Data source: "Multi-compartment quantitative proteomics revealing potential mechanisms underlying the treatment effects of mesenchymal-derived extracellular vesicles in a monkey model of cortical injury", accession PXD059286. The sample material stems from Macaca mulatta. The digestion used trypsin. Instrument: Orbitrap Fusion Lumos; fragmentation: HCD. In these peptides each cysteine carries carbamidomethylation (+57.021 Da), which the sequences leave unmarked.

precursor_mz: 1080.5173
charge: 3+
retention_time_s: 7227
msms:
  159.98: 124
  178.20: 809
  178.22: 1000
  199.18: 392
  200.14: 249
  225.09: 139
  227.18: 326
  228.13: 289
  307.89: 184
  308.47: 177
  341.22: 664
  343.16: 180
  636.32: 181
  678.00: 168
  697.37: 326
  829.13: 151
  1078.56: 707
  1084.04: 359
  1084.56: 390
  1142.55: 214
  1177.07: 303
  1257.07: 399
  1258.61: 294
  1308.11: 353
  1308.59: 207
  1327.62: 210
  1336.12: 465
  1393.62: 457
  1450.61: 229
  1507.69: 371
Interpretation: LLNLDGTCADSYSFVFSRDPNGLPPEAQR (confidence 0.90)
Mods: only the fixed ones | Calculated monoisotopic mass: 3238.5353 Da | Precursor error: -1.6 ppm | Share of listed intensity explained: 52% | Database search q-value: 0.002 | Precursor neutral mass: 3238.530 Da | Residues the ladder does not order: G6-T7, A9-D10, S11-D19, P20-L23, P24-R29
Identified fragments: a2 199.18; LN-CO internal 200.14; b2 227.18; LN internal 228.13; b3 341.22; NLD internal 343.16; y6 697.37; y10 1078.56; y19++ 1084.04; y21++ 1177.07; y22++ 1257.07; y24-NH3++ 1327.62; y24++ 1336.12; y25++ 1393.62